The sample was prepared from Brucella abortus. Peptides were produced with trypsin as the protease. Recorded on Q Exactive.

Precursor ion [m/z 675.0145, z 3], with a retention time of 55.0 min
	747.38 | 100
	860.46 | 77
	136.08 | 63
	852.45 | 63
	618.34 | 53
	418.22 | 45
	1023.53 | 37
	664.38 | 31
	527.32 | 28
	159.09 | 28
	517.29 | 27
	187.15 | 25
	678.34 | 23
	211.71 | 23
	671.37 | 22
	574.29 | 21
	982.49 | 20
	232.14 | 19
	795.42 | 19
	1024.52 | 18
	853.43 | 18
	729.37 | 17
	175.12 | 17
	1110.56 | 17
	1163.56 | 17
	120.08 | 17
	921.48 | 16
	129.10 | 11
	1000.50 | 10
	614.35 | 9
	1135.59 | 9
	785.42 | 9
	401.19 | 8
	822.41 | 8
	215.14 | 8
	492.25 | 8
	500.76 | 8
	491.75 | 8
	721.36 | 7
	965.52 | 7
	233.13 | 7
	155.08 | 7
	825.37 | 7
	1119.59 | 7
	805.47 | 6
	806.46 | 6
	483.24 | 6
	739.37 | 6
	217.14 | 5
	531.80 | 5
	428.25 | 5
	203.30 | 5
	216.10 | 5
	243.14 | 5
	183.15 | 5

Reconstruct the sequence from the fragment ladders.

The precursor at m/z 675.0145, charge 3+, has a neutral mass of 2022.022 Da.

Beginning at water plus a proton (19.018), read the y ions from the C-terminus:
y1 175.12: +156.10 = R
y2 232.14: +57.02 = G
y3 418.22: +186.08 = W
y4 517.29: +99.07 = V
y5 618.34: +101.05 = T
y6 747.38: +129.04 = E
y7 860.46: +113.08 = L/I
y8 1023.53: +163.07 = Y
y9 1110.56: +87.03 = S
Delta (MH+ - last y): 912.47 = an unread stretch

From a start of one proton (1.007), the b ions read from the N-terminal end:
b ion 428.25: +427.24 = an unread stretch
b ion 527.32: +99.07 = V
b ion 614.35: +87.03 = S
b ion 671.37: +57.02 = G
b ion 785.42: +114.05 = N
b ion 1000.50: +215.08 = a gap that could be N + T, or Q + S
b ion 1163.56: +163.06 = Y

Between the cleavages of b 785.42 and y 1110.56, by the precursor mass: 128.06 = Q

So far the sequence reads [427.24 Da]VSGNQSYLETVWGR, with masses in place of the unread parts. L stands for leucine or isoleucine, which have the same mass.

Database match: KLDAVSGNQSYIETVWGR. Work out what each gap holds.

Gap 427.24 -> KLDA (427.243)
Total: 2022.017 Da calculated, 2022.022 Da from the precursor.

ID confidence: secure
Peak assignments:
mz,ion
136.08,immonium Y
159.09,immonium W
175.12,y1
215.14,int IE-CO
232.14,y2
243.14,int IE
401.19,y3-NH3
418.22,y3
428.25,b4
491.75,b10-H2O++
492.25,b10-NH3++
500.76,b10++
517.29,y4
527.32,b5
614.35,b6
618.34,y5
671.37,b7
729.37,y6-H2O
747.38,y6
785.42,b8
860.46,y7
982.49,b10-H2O
1000.50,b10
1023.53,y8
1110.56,y9
1163.56,b11